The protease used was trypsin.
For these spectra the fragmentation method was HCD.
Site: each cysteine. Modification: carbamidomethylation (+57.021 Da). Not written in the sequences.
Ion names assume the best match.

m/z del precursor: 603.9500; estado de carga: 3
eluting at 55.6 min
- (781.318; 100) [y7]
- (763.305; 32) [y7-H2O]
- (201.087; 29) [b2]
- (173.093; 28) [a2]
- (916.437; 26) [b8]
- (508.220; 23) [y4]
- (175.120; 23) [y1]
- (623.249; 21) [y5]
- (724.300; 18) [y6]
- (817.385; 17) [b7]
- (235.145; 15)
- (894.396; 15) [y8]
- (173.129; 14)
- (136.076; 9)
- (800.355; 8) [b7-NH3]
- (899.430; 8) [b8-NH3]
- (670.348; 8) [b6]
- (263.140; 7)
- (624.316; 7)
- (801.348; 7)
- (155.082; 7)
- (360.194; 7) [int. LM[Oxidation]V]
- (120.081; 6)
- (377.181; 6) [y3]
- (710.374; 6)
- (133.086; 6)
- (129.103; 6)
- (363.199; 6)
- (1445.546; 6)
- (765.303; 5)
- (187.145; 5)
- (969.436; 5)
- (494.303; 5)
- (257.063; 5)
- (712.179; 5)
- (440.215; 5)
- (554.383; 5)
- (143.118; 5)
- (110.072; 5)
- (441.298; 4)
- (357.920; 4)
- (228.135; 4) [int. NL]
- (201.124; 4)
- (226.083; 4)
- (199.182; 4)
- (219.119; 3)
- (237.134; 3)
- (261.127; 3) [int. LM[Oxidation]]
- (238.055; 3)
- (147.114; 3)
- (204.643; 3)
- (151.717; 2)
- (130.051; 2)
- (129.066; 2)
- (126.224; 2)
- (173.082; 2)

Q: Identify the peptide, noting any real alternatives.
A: AEENLLM[Oxidation]VLGTDMSDR, 99%

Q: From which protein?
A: Conserved oligomeric Golgi complex subunit 4 (COG4, Q9H9E3), residues 247 to 262.

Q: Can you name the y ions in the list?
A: y1, y3, y4, y5, y6, y7 and y8.

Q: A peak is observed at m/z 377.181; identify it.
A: m/z 377.181 is assigned as y3, that is, the last 3 residues (SDR), charge 1+.